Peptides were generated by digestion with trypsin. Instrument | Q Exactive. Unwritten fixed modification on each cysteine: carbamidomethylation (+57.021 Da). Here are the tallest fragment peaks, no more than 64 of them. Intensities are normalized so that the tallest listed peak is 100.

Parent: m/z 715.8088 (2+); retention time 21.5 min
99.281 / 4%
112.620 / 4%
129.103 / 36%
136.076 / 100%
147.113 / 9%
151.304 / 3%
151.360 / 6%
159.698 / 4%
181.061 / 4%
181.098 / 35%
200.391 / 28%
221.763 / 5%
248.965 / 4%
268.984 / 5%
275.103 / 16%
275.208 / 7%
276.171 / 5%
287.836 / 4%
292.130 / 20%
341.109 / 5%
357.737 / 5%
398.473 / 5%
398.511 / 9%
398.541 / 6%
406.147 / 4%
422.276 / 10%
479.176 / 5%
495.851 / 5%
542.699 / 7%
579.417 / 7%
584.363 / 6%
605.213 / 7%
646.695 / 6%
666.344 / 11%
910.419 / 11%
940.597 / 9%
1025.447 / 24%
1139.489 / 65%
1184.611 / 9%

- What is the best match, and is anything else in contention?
  YQNDEDEDFKK [99%]

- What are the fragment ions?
  y1 147.113; y2 275.208; y3 422.276; y5 666.344; y7 910.419; y8 1025.447; y9 1139.489; b2 292.130; y1-H2O 129.103; b2-NH3 275.103; internal FK 276.171; immonium Y 136.076

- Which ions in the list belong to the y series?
  y1, y2, y3, y5, y7, y8 and y9.

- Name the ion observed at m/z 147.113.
  m/z 147.113 is labelled y1, which refers to the last residue (K), charge 1+.

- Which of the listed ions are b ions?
  b2.